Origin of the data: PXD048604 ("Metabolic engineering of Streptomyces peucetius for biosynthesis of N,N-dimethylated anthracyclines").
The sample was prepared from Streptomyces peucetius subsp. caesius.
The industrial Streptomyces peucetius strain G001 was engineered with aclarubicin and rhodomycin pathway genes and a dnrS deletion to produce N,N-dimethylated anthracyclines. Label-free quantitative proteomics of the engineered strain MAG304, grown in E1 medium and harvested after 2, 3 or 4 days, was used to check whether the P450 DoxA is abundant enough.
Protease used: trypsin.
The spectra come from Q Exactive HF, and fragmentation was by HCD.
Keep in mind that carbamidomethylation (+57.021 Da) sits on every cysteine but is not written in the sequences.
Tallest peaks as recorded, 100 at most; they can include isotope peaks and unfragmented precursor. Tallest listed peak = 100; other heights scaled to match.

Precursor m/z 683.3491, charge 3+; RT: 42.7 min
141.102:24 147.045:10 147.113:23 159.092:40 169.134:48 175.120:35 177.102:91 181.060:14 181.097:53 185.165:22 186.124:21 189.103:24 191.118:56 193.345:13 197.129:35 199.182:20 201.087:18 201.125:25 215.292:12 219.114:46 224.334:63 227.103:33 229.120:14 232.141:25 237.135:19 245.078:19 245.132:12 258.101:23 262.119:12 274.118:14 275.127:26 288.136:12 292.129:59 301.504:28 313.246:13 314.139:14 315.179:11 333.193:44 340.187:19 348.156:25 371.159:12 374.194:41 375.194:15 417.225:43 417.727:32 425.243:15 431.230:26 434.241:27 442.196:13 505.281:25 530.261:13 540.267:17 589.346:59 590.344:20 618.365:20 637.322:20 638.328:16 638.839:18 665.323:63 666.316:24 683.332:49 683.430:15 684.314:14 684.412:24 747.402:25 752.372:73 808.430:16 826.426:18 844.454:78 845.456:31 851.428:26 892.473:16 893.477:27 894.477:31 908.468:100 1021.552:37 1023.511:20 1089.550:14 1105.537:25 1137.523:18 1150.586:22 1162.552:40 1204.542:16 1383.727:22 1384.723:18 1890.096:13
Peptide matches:
- YQVHHPVLDDPELATWK: 99%
Mods: none; Molecular formula: C95H138N24O27; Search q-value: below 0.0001; Order taken from the database: Y1-Q2, V3-H5, P6-V7, L8-D9
Peak labels: y(1) (147.113), W immonium (159.092), b(2)-H2O (274.118), b(2) (292.129), y(2) (333.193), int(PEL) (340.187), int(VHH) (374.194), int(VHH) M+1 (375.194), int(PVLD) (425.243), b(7) 2+ (431.230), y(3) (434.241), y(4) (505.281), int(PVLDD) (540.267), y(5) (618.365), a(5) (637.322), a(5) M+1 (638.328), b(5) (665.323), y(6) (747.402), y(13)-NH3 2+ (752.372), y(7) (844.454), y(7) M+1 (845.456), b(9) (1089.550), y(12) (1383.727), y(12) M+1 (1384.723)